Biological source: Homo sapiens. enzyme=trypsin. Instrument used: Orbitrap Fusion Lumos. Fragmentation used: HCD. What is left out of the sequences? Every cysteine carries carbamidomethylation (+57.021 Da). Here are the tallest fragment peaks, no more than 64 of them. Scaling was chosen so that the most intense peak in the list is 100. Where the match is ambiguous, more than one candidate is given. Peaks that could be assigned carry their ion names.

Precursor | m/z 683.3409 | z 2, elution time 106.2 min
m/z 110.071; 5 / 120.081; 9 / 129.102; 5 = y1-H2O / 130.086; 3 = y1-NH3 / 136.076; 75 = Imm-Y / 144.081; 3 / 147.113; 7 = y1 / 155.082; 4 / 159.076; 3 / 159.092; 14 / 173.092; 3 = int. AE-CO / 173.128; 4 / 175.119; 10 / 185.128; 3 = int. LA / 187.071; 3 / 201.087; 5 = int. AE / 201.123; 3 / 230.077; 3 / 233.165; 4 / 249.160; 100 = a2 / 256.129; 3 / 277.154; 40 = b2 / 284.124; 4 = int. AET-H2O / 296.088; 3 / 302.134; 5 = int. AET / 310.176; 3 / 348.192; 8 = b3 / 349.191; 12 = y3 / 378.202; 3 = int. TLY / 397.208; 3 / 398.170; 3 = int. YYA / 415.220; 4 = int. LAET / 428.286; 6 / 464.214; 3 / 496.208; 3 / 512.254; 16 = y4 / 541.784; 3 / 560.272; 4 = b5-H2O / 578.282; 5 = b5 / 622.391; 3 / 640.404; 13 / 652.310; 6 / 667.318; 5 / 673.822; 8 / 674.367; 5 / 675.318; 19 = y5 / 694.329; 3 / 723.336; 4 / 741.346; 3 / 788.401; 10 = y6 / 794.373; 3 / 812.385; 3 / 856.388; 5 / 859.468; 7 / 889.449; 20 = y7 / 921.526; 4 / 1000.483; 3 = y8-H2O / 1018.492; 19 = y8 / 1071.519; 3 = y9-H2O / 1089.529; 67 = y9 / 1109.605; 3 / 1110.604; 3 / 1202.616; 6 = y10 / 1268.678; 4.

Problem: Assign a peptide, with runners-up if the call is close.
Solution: YLAETLYYAMK (prob. 99%)

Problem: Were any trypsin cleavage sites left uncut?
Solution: No site was missed.

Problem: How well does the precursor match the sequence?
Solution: Calc. m/z 683.3416, error -1.0 ppm.